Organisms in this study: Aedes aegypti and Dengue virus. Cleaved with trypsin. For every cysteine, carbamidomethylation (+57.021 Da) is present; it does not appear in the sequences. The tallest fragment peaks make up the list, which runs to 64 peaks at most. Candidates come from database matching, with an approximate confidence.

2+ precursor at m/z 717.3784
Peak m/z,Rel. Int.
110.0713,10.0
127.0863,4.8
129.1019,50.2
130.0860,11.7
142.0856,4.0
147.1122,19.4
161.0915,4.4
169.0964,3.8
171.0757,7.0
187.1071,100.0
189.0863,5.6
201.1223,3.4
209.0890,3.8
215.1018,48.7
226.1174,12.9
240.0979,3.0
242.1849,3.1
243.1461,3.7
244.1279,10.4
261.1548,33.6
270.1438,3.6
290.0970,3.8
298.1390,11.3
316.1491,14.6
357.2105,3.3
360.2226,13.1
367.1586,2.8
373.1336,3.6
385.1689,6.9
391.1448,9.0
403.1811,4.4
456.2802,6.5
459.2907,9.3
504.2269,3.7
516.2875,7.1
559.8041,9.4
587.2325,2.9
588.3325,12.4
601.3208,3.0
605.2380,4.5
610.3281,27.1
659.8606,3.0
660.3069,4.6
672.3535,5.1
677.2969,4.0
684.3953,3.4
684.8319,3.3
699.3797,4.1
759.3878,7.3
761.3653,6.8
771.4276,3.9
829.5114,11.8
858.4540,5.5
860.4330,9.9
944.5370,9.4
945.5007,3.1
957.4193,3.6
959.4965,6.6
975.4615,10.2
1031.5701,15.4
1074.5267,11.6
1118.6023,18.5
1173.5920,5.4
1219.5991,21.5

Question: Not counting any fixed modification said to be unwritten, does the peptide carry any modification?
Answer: No.

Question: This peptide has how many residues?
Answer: Number of residues: 13.

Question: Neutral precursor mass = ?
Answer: (m/z − 1.00728) × 2 = 1432.742 Da.

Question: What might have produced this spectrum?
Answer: DVTSSDLKEVVNK
Reliability: secure, 99%
Also possible: none close

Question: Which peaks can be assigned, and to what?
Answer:
129.1019  y1-H2O
130.0860  y1-NH3
147.1122  y1
161.0915  int(TS-CO)
171.0757  int(TS-H2O)
187.1071  a2
189.0863  int(TS)
201.1223  int(VT)
215.1018  b2
242.1849  int(LK)
243.1461  y2-H2O
244.1279  y2-NH3
261.1548  y2
290.0970  int(SSD)
298.1390  b3-H2O
316.1491  b3
357.2105  int(DLK)
360.2226  y3
385.1689  b4-H2O
391.1448  int(TSSD)
403.1811  b4
456.2802  int(KEVV)
459.2907  y4
516.2875  y9^2+
559.8041  y10^2+
587.2325  b6-H2O
588.3325  y5
601.3208  y11-H2O^2+
605.2380  b6
610.3281  y11^2+
659.8606  y12^2+
829.5114  y7
944.5370  y8
975.4615  b9
1031.5701  y9
1074.5267  b10
1118.6023  y10
1173.5920  b11

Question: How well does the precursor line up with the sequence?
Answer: We calculate m/z 717.3777, so the error is +0.9 ppm.